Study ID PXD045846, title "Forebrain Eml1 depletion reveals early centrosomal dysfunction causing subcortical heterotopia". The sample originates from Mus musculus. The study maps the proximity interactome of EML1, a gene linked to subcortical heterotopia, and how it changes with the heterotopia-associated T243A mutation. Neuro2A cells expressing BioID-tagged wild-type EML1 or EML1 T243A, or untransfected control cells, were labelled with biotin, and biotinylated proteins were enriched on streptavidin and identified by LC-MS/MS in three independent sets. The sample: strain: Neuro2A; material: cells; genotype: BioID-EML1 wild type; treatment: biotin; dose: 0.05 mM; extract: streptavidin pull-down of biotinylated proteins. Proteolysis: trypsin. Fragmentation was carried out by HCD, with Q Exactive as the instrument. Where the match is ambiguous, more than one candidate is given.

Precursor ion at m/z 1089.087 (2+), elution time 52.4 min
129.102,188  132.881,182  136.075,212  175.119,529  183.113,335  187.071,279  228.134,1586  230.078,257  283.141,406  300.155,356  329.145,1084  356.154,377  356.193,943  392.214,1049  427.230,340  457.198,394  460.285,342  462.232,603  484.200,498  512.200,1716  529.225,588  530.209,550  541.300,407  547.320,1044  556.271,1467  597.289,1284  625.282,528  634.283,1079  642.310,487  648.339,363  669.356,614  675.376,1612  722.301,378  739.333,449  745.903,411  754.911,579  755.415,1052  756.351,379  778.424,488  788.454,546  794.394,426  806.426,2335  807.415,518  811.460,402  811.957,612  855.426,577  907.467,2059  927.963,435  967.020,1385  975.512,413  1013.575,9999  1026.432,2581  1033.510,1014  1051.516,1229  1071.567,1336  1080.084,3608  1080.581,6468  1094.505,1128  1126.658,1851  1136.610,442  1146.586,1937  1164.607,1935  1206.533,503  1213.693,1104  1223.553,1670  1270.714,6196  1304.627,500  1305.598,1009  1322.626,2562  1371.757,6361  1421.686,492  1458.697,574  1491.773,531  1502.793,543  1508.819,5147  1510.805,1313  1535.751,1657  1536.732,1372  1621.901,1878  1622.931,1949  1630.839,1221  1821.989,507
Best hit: VQQAELHTGSLPQIQSTALR
Probability: 99%
Modified residues: none
Formula: C93H157N29O31
Explained intensity: 68%
Backbone bonds with an ion: 15 of 19
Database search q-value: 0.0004
Protein: Acetyl-CoA carboxylase 1 (Acaca, Q5SWU9)
Species: Mus musculus
Residues the ladder does not order: V1-Q2, P12-Q13, T17-L19
Peak labels:
y9 1013.575
precursor-NH3 2+ 1080.581
y13 1371.757
y12 1270.714
y14 1508.819
precursor-H2O 2+ 1080.084
b7 806.426
b8 907.467
b11-H2O 1146.586
b11 1164.607
y15 1621.901
y10 1126.658
y6 675.376
b2 228.134
b5 556.271
y18-NH3 2+ 967.020
b10 1051.516
b15 1630.839
y11 1213.693
int QAE 329.145
y14 2+ iso1 755.415
y5 547.320
b10-H2O 1033.510
b3 356.193
b6 669.356
y15 2+ iso1 811.957
y14 2+ 754.911
y7 788.454
b14 1502.793
y14-NH3 1491.773
y1 175.119
b15-NH3 2+ 807.415
y17 1821.989
a7 778.424
a11 1136.610
y18 2+ 975.512
y14-H2O 2+ 745.903
y15 2+ 811.460
y4 460.285
b4 427.230